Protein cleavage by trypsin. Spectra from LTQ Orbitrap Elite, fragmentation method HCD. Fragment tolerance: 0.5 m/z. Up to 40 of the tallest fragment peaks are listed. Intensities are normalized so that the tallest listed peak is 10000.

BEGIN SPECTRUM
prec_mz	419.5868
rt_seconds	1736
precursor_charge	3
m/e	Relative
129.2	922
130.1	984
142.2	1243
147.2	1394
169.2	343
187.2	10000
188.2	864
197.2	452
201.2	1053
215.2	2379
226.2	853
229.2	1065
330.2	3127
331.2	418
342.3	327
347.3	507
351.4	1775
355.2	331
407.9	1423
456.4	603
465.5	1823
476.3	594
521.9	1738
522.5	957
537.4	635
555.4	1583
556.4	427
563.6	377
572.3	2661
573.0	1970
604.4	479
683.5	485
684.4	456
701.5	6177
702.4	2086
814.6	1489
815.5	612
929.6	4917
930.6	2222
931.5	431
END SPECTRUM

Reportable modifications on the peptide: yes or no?
The answer is no.

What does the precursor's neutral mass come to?
1255.739 Da [(m/z − 1.00728) × 3].

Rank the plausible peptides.
1. ITIDLPKETVK 99%

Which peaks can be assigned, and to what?
147.2 is y1, 347.3 is y3, 476.3 is y4, 604.4 is y5, 701.5 is y6, 351.4 is y6 2+, 814.6 is y7, 407.9 is y7 2+, 929.6 is y8, 465.5 is y8 2+, 521.9 is y9 2+, 572.3 is y10 2+, 215.2 is b2, 129.2 is y1-H2O, 130.1 is y1-NH3, 229.2 is y2-NH3, 330.2 is y3-NH3, 683.5 is y6-H2O, 563.6 is y10-H2O 2+, 197.2 is b2-H2O, 187.2 is a2, 702.4 is y6 isotope, 815.5 is y7 isotope, 930.6 is y8 isotope

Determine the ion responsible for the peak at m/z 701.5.
m/z 701.5, ion y6, the last 6 residues (PKETVK), charge 1+.